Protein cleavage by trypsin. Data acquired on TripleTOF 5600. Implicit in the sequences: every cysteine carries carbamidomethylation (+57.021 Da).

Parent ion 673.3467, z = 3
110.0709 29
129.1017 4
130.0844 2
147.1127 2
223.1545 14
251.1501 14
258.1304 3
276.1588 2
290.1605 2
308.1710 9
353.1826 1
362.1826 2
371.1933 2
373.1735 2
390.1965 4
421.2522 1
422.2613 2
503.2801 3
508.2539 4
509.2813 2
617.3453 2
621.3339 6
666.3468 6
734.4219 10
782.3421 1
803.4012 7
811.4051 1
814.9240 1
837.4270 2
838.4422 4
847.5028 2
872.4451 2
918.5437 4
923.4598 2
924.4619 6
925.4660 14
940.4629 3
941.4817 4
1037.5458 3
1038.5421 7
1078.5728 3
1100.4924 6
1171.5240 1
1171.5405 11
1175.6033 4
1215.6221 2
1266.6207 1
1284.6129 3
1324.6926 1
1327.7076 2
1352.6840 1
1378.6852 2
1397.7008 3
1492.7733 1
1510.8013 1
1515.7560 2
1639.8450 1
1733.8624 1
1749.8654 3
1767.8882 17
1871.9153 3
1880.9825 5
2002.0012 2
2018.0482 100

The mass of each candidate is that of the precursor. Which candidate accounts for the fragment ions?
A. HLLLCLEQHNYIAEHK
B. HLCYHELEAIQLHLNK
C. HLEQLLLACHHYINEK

Chosen: C (HLEQLLLACHHYINEK). Number of matched b and y ions: 6 for A, 5 for B and 26 for C.

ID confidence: 0.99
Marked peaks:
- 110.0709: imm(H)
- 1767.8882: y14
- 223.1545: a2
- 251.1501: b2
- 734.4219: b6
- 803.4012: y6
- 1100.4924: y8
- 621.3339: b5
- 666.3468: y5
- 1880.9825: y15
- 390.1965: y3
- 918.5437: b8
- 129.1017: y1-H2O
- 508.2539: b4
- 1284.6129: y10
- 1871.9153: b15
- 1749.8654: y14-H2O
- 1078.5728: b9
- 1397.7008: y11
- 940.4629: y7
- 503.2801: y4
- 276.1588: y2
- 1215.6221: b10
- 371.1933: internal LEQ
- 362.1826: b3-H2O
- 147.1127: y1
- 130.0844: y1-NH3
- 847.5028: b7
- 1515.7560: b12
- 373.1735: y3-NH3
- 1266.6207: y10-H2O
- 1510.8013: y12
- 1492.7733: y12-H2O
- 811.4051: y13-NH3^2+
- 1352.6840: b11
- 353.1826: internal LEQ-H2O
- 1324.6926: a11
- 814.9240: b13^2+
- 1171.5240: y9